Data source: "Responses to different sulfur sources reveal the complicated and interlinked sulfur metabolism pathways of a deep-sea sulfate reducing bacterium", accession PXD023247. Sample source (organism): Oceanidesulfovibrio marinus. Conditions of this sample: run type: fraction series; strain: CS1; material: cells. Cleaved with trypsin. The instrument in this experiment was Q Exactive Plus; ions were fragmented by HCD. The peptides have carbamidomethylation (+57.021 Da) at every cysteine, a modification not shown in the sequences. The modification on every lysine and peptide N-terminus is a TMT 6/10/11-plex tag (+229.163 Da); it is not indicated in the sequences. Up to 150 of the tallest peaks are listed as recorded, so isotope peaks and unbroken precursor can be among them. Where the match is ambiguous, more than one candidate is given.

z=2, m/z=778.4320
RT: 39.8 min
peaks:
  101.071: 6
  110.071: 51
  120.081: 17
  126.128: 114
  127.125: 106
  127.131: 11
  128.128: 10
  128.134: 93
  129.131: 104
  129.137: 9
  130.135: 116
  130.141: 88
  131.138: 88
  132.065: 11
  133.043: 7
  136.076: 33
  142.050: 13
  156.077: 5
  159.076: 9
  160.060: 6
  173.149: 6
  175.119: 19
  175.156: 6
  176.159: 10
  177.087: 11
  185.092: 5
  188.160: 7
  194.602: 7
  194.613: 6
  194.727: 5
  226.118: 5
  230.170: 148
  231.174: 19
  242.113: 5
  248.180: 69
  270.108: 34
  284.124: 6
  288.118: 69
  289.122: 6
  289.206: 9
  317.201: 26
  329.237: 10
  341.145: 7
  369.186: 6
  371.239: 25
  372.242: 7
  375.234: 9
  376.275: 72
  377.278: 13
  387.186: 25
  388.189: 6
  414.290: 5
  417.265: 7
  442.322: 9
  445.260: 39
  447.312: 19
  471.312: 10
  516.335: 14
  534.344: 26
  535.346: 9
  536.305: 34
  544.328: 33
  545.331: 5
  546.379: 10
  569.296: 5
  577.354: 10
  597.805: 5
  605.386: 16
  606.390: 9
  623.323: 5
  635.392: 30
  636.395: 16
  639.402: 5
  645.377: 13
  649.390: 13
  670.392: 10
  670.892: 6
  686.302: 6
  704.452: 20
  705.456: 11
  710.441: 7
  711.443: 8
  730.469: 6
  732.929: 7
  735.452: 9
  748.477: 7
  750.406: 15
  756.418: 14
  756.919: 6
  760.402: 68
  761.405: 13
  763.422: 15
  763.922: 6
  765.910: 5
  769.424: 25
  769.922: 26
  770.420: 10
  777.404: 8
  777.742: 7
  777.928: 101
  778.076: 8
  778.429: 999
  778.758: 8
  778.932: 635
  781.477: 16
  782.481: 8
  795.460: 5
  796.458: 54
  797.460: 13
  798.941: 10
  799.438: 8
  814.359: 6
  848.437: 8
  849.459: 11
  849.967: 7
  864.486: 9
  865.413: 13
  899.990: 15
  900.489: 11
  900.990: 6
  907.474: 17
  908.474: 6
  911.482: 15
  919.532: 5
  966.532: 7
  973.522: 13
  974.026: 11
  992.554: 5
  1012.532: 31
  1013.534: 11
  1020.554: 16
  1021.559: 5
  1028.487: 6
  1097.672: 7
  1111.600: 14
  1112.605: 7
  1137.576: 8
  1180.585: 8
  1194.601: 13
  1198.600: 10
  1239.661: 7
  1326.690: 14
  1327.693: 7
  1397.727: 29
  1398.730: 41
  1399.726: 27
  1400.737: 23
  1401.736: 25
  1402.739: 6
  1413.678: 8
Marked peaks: 376.275 (y1), 536.305 (y2), 649.390 (y3), 796.458 (y4), 911.482 (y5), 1012.532 (y6), 1111.600 (y7), 1239.661 (y8), 317.201 (b1), 445.260 (b2), 544.328 (b3), 645.377 (b4), 760.402 (b5), 907.474 (b6), 1020.554 (b7), 1180.585 (b8), 289.206 (a1), 417.265 (a2), 516.335 (a3), 992.554 (a7), 769.424 (parent-18^2), 769.922 (parent-17^2), 778.429 (parent^2), 101.071 (Imm-Q), 120.081 (Imm-F), 133.043 (Imm-C(cam)), 230.170 (intact tag), 126.128 (reporter), 127.125 (reporter), 127.131 (reporter), 128.128 (reporter), 128.134 (reporter), 129.131 (reporter), 129.137 (reporter), 130.135 (reporter), 130.141 (reporter), 131.138 (reporter), 231.174 (intact tag 13C), 377.278 (y1 13C), 545.331 (b3 13C), 761.405 (b5 13C), 770.420 (parent-17^2 13C), 778.932 (parent^2 13C), 797.460 (y4 13C), 908.474 (b6 13C), 1013.534 (y6 13C), 1021.559 (b7 13C), 1112.605 (y7 13C)
Top candidate: SQVTDFLCK
Confidence in the match: near certain, 99%
Elemental formula: C63[13C]8H116N14[15N]2O20S
Calculated monoisotopic mass: 1554.8482 Da
Precursor error: +0.8 ppm
Explained intensity: 70%
Cleavages seen: 8 of 8
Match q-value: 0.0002
Protein: Uncharacterized protein (DQK91_21755, A0A6P1ZDK0)
Protein positions: 173-181
Measured neutral mass: 1554.849 Da
Order not fixed by the main ion series: none